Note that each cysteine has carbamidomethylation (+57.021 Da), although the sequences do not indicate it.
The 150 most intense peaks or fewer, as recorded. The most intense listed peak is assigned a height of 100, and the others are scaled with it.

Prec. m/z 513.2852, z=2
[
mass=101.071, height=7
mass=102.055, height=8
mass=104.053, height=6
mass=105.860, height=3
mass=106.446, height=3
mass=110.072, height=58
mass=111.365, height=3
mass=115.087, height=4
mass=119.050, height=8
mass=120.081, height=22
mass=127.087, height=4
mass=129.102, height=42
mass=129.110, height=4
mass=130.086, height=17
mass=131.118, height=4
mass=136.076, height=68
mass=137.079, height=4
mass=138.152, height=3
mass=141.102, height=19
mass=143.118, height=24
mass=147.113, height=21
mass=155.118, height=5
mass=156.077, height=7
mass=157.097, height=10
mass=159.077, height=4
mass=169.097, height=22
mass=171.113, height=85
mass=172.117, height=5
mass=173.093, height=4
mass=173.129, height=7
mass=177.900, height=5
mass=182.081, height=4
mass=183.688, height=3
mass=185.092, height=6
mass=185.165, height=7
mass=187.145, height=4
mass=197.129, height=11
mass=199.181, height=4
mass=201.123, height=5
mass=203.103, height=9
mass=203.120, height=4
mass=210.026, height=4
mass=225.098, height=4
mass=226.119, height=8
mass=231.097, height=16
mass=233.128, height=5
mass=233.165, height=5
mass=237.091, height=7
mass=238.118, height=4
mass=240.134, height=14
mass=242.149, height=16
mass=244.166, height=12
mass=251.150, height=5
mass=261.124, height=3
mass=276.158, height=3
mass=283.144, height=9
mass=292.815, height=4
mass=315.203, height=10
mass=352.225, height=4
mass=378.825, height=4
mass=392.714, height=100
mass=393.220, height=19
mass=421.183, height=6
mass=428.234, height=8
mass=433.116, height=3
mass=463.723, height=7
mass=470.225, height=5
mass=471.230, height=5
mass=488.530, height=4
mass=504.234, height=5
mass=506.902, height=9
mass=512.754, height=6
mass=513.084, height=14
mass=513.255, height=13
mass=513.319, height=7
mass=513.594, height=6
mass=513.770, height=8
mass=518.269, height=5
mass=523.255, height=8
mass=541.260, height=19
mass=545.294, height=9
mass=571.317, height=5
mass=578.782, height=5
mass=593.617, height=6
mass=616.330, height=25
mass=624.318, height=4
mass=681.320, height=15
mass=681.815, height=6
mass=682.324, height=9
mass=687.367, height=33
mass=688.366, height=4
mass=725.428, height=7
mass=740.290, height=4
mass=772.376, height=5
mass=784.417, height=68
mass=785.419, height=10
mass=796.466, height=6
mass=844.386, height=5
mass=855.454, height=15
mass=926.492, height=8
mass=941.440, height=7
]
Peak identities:
ion	m/z
y1	147.11
y2	244.17
y3	315.20
y5	545.29
y6	616.33
y7	687.37
y8	784.42
y8++	392.71
y9	855.45
y9++	428.23
y10	926.49
b2	171.11
b3	242.15
y1-H2O	129.10
y1-NH3	130.09
a2	143.12
internal AP-CO	141.10
internal AP	169.10
internal AT	173.09
internal TE-CO	203.10
internal TE	231.10
internal AAP	240.13
internal PAATE	470.23
internal PAATEA	541.26
imm. E	102.06
b2 iso1	172.12
y7 iso1	688.37
y8 iso1	785.42
Suggested sequence: VAAPAATEAPK
Match confidence: 0.99
Other possibilities: none close
Modified residues: none
Error: +0.5 ppm
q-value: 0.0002
Protein match: Spliceosome associated factor 3, U4/U6 recycling protein (SART3, Q15020)
Protein positions: 940-950
Observed mass: 1024.556 Da

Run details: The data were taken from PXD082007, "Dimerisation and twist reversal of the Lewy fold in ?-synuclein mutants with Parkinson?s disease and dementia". Taxon: Homo sapiens. Sample conditions: material: brain; extract: sarkosyl-insoluble fraction; method: label-free LC-MS/MS, Q Exactive Plus. Digest: trypsin. Fragment ions were generated by HCD.